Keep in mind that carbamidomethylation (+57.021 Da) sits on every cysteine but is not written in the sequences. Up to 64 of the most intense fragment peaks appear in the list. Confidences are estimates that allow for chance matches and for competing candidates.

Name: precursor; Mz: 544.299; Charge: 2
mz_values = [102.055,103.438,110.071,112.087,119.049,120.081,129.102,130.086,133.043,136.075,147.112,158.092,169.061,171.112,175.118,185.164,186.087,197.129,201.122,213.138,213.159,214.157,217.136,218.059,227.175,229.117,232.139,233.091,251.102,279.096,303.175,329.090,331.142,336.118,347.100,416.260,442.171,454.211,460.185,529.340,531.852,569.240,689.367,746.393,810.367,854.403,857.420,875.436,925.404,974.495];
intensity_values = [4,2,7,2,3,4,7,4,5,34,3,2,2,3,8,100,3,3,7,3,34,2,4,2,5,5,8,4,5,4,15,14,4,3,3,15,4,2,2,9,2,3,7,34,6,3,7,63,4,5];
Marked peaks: 175.118 -> y1 +R, 232.139 -> y2 +G, 303.175 -> y3 +A, 416.260 -> y4 +L, 529.340 -> y5 +L, 689.367 -> y6 +C, 746.393 -> y7 +G, 875.436 -> y8 +E, 974.495 -> y9 +V, 213.159 -> b2 +LV, 158.092 -> y1-NH3, 857.420 -> y8-H2O, 185.164 -> a2, 201.122 -> VE-CO internal, 218.059 -> GC internal, 227.175 -> LL internal, 229.117 -> VE internal, 329.090 -> EGC-H2O internal, 331.142 -> GCL internal, 347.100 -> EGC internal, 460.185 -> EGCL internal, 102.055 -> immonium E, 112.087 -> immonium R-NH3, 133.043 -> immonium C(cam)
Possible identities: {"LVEGCLLAGR": "99%"}
Mods: only the fixed ones
Explained intensity: 74%
Precursor neutral mass: 1086.583 Da

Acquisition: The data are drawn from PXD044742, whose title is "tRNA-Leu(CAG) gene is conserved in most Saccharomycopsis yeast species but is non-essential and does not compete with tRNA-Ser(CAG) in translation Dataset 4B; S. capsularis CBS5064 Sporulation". The sample was sourced from Saccharomycopsis capsularis. Sample conditions: strain: CBS 5064; material: cells; treatment: sporulation conditions; medium: YM agar; time: 24 days at 25 °C. Protease: trypsin. Measured on Q Exactive (HCD).